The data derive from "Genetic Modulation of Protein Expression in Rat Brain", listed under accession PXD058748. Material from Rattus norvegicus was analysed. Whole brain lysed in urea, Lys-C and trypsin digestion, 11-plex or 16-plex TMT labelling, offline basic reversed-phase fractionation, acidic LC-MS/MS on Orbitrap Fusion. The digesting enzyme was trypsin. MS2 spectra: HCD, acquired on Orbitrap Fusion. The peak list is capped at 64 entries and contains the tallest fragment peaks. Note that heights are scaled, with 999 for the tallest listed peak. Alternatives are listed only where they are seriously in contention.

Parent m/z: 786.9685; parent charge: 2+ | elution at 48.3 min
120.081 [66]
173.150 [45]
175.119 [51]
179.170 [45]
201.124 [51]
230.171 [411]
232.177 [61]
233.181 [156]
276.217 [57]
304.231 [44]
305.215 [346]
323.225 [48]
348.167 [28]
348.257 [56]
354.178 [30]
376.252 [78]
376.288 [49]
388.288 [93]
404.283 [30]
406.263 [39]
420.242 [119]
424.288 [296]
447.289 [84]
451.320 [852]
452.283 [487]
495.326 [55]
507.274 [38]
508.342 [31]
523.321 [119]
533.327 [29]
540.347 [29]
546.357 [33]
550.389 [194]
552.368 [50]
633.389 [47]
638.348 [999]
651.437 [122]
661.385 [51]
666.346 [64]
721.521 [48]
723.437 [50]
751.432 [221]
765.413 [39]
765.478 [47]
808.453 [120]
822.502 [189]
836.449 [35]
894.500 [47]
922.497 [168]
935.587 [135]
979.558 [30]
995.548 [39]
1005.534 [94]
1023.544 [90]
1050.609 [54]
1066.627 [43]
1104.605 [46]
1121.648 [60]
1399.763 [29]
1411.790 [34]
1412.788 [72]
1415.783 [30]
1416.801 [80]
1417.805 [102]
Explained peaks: 451.320 y1 +K[+304.2071], 550.389 y2 +V, 651.437 y3 +T, 765.478 y4 +N, 822.502 y5 +G, 935.587 y6 +I, 1050.609 y7 +D, 1121.648 y8 +A, 452.283 b1 +[+304.2071]-F, 523.321 b2 +A, 638.348 b3 +D, 751.432 b4 +I, 808.453 b5 +G, 922.497 b6 +N, 1023.544 b7 +T, 1005.534 b7-H2O, 1104.605 b8-H2O, 424.288 a1, 495.326 a2, 723.437 a4, 894.500 a6, 995.548 a7, 201.124 internal-TV, 120.081 imm F, 305.215 tag ion
Candidate sequences: {"[+304.2071]-FADIGNTVK[+304.2071]": "99%"}
Mods: a TMTpro tag on the N-terminus and a TMTpro tag on K9
Elemental formula: C59[13C]14H119N13[15N]4O20
Calculated monoisotopic mass: 1571.9168 Da
Precursor mass error: +3.6 ppm
Intensity explained: 67%
Bond coverage: 8 of 8
Protein match: Uridine 5'-monophosphate synthase (Umps, A0ABK0M2N2)
Location: 315-323
Protein's organism: Rattus norvegicus